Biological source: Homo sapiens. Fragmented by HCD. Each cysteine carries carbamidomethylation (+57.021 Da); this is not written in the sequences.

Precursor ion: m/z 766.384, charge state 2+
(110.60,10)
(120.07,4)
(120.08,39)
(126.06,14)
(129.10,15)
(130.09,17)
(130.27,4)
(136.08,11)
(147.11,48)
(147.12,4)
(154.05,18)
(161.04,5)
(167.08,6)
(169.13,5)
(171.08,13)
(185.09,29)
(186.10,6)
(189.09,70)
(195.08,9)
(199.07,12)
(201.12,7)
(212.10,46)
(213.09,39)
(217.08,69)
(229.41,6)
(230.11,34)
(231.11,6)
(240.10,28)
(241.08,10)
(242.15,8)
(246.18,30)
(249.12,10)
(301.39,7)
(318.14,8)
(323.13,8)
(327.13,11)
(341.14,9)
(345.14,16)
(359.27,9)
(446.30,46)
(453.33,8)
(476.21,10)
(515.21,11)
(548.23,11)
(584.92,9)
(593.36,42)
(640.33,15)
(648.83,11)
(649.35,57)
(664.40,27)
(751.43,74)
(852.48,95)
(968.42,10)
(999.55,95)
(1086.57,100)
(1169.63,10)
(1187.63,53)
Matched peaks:
120.08 imm F
129.10 y1-H2O
130.09 y1-NH3
147.11 y1
189.09 a2
199.07 b2-H2O
201.12 internal SL
212.10 internal QT-H2O
217.08 b2
230.11 internal QT
231.11 internal FT-H2O
246.18 y2
249.12 internal FT
327.13 b3-H2O
345.14 b3
446.30 y4
515.21 b5-H2O
593.36 y5
664.40 y6
751.43 y7
852.48 y8
999.55 y9
1086.57 y10
1187.63 y11
Peptide: SEQTSFTSAFSLVK
Confidence in the match: 0.99
Next best: nothing close
Molecular formula: C68H106N16O24
Monoisotopic mass: 1530.7566 Da
From protein: Dual specificity protein phosphatase 19 (DUSP19, Q8WTR2)
Measured neutral mass: 1530.753 Da
Residues whose order the peaks leave open: S1-E2, S11-L12